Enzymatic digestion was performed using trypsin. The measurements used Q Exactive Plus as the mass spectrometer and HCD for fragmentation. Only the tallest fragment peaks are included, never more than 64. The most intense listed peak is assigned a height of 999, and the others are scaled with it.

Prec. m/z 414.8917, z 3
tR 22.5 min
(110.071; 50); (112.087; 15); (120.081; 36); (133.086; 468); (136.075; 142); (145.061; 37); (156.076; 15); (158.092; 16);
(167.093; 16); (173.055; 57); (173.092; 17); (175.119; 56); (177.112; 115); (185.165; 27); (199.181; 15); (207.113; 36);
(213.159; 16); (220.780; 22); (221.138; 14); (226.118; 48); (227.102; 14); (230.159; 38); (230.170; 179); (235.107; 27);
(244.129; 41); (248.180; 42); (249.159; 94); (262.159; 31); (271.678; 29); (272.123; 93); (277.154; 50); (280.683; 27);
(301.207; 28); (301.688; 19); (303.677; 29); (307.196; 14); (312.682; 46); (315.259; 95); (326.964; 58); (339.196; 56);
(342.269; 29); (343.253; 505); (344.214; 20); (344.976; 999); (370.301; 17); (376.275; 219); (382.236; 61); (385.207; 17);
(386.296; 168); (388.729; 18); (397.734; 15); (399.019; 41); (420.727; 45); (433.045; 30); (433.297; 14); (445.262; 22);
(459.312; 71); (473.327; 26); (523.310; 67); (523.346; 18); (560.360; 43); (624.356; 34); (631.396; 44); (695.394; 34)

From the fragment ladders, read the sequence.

With m/z 414.8917 and charge 3+, the precursor has a neutral mass of 1241.653 Da.

y series from the C-terminal end, starting value H2O + H+ (19.018):
y1 376.275: +357.257 = K(+229.16)
y2 523.310: +147.035 = M(+15.99)
y3 624.356: +101.046 = T
y4 695.394: +71.038 = A
Taking the last y ion from MH+ leaves 547.27 = an open gap

b fragments, read from the N-terminus, starting with one proton (1.007):
b2 173.055: +172.048 = a gap that could be D + G
b3 272.123: +99.068 = V
b4 385.207: +113.084 = L/I

Across the two ladders, b 385.207 to the complement of y 695.394: 163.07 = Y

Result: <172.048>VLYATM(+15.99)K(+229.16), incomplete where a mass is shown. Mass does not tell L from I, so L stands for either.

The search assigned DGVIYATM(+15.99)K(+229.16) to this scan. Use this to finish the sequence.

The gap of 172.048 is DG, calculated 172.048.
The whole peptide comes to 1241.653 Da, against 1241.653 measured.

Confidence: secure, 99%
Ions assigned:
376.275 → y1
523.310 → y2
262.159 → y2(2+)
624.356 → y3
312.682 → y3(2+)
695.394 → y4
173.055 → b2
272.123 → b3
385.207 → b4
459.312 → y2-64
230.159 → y2-64(2+)
560.360 → y3-64
280.683 → y3-64(2+)
303.677 → y3-18(2+)
631.396 → y4-64
339.196 → y4-18(2+)
420.727 → y5-18(2+)
145.061 → a2
244.129 → a3
136.075 → imm(Y)
230.170 → intact tag